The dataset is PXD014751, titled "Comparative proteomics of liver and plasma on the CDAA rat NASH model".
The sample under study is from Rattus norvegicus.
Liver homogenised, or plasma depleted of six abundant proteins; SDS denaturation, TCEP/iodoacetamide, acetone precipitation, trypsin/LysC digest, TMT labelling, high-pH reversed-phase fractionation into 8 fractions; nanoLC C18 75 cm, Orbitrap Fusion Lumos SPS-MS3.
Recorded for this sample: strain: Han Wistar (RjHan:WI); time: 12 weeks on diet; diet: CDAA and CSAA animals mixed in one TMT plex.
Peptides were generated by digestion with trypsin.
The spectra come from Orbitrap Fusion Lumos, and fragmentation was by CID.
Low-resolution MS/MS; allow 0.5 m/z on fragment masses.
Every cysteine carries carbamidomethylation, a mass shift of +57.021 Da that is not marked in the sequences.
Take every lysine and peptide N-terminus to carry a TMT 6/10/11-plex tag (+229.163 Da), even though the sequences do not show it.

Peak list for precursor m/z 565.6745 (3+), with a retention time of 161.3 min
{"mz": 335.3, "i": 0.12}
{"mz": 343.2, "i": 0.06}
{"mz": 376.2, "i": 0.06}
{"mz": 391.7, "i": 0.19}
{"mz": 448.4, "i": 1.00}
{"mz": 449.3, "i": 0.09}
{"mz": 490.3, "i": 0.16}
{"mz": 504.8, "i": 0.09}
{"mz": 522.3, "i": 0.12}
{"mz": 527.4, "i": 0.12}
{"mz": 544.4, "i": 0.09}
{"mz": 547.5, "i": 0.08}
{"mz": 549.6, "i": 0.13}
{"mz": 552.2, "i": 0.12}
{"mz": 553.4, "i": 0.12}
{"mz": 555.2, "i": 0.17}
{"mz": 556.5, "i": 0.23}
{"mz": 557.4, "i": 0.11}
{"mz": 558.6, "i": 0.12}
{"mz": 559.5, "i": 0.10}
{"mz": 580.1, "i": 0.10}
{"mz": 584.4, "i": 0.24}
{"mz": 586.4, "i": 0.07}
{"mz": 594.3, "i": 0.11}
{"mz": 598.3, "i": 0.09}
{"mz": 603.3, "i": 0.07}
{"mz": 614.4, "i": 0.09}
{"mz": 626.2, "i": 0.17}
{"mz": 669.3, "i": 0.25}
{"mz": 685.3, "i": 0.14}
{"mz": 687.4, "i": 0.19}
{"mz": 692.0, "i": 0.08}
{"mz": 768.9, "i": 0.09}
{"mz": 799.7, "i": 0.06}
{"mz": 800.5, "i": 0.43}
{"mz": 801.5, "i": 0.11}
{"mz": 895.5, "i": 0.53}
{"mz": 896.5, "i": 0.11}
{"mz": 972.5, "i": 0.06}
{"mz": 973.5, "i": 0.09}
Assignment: GTVVTIPIYPLHR
Probability: 90%
Chemical formula: C77[13C]4H132N19[15N]O19
Calculated mass: 1694.0082 Da
Error: -3.9 ppm
Share of listed intensity explained: 51%
Cleavages seen: 5 of 12
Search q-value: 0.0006
Source protein: Cytochrome P450 3A18 (Cyp3a18, Q64581)
Position in protein: 391-403
Organism: Rattus norvegicus
Observed mass: 1694.002 Da
Assigned peaks: 343.2 y5++, 448.4 y7++, 504.8 y8++, 522.3 y4, 555.2 y9++, 586.4 b4, 669.3 b5-H2O, 685.3 y5, 687.4 b5, 800.5 b6, 801.5 b6 isotope, 895.5 y7, 896.5 y7 isotope